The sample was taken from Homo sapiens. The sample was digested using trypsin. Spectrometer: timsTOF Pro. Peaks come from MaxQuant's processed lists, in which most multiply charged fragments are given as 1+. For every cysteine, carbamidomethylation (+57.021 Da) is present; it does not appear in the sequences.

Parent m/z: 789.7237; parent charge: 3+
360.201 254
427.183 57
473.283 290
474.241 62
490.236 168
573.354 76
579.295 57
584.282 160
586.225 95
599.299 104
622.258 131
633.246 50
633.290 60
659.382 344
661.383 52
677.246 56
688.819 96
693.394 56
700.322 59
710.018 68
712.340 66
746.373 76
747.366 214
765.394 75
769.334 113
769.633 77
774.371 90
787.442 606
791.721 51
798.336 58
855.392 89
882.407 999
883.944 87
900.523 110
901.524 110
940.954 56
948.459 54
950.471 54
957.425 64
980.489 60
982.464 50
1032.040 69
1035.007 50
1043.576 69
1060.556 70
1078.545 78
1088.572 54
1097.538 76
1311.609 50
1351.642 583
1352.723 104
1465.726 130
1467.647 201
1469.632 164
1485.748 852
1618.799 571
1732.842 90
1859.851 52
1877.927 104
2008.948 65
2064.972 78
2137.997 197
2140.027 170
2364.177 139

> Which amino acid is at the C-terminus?
Arginine, symbol R.

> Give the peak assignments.
360.201 [y3]; 473.283 [y4]; 659.382 [y6]; 787.442 [y7]; 900.523 [y8]; 1060.556 [y9]; 1485.748 [y13]; 622.258 [b6]; 769.334 [b7]; 882.407 [b8]; 490.236 [b9++]; 1078.545 [b10]; 1467.647 [b13]; 2064.972 [b19]; 579.295 [y10-NH3++]; 586.225 [internal PVDNC]; 901.524 [y8 13C]

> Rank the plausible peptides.
AHSNPDFLPVDNCLQSVLGQR - near certain

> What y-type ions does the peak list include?
y3, y4, y6, y7, y8, y9 and y13.

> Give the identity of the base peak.
The ion b8 gives the peak at m/z 882.407; it corresponds to the first 8 residues (AHSNPDFL), charge 1+.

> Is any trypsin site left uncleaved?
Missed cleavages: none.

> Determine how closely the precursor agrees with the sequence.
The computed m/z is 789.7219; the error is therefore +2.3 ppm.